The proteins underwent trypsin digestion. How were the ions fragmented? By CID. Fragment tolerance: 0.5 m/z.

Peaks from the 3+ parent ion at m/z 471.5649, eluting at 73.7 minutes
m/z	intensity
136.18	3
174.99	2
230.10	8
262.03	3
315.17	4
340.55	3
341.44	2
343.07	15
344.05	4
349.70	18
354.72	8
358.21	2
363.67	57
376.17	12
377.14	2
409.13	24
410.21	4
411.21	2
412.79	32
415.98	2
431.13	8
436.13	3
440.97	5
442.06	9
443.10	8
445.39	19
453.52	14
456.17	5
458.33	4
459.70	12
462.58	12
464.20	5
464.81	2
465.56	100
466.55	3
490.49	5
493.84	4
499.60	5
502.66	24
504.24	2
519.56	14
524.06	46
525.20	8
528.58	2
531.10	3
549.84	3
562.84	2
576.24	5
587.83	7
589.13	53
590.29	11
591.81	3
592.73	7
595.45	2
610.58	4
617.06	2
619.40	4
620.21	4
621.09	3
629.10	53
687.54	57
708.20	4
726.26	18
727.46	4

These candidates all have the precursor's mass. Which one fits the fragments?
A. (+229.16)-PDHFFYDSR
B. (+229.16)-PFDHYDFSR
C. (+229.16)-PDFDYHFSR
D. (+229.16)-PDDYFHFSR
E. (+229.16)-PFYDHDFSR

Which one? B, (+229.16)-PFDHYDFSR. How many b and y ions does each candidate match? 10 for A, 14 for B, 10 for C, 7 for D and 8 for E.

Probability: 0.99
Annotation:
ion	m/z
y1	174.99
y2	262.03
b4++	363.67
y3	409.13
y3 iso1	410.21
y6++	412.79
b5++	445.39
b2-H2O	456.17
precursor-H2O+++	465.56
b6++	502.66
y4	524.06
y4 iso1	525.20
b7++	576.24
b3	589.13
b3 iso1	590.29
b4	726.26